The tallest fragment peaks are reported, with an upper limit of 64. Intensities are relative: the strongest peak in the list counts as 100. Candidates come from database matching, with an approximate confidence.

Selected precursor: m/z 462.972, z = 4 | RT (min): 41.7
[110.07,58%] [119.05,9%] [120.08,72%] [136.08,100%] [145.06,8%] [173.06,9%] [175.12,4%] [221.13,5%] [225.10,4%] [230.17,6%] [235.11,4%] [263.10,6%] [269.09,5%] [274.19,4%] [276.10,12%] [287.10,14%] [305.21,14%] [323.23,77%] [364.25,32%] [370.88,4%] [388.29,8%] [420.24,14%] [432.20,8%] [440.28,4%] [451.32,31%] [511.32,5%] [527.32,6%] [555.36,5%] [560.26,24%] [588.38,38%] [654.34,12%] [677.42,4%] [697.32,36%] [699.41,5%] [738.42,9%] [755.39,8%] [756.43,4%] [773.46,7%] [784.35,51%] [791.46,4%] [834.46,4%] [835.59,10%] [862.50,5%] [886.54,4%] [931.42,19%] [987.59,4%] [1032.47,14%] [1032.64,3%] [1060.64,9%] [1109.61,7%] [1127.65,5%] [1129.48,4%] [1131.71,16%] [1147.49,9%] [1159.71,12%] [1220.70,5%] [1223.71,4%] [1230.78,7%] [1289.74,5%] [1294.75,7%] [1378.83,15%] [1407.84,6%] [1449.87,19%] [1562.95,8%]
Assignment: [TMTpro]-YSFDTFSHQRPC[Carbamidomethyl] (0.99)
Molecular formula: C76[13C]7H118N20[15N]2O24S | Theoretical neutral mass: 1847.8586 Da | Share of listed intensity explained: 48% | Source protein: Aldehyde dehydrogenase family 3 member A2 (Aldh3a2, P30839)
Annotation:
110.07	immonium H
120.08	immonium F
136.08	immonium Y
225.10	internal SH
235.11	internal SF
263.10	internal FD
276.10	y2
305.21	tag ion
432.20	y3
440.28	a1
527.32	a2
560.26	y4
697.32	y5
784.35	y6
931.42	y7
1032.47	y8
1129.48	y9-H2O
1147.49	y9

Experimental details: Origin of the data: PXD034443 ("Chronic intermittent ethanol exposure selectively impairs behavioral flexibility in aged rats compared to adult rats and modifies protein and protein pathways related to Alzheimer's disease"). The sample is from Rattus norvegicus. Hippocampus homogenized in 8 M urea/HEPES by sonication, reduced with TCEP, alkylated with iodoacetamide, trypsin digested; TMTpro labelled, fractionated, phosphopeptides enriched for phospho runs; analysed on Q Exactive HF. Experimental condition: material: hippocampus; time: young adult (8 weeks old at start); tmt mix: ethanol gavage and water gavage rats; fraction: 5. Peptides were produced with trypsin as the protease. The mass spectrometer was Q Exactive HF.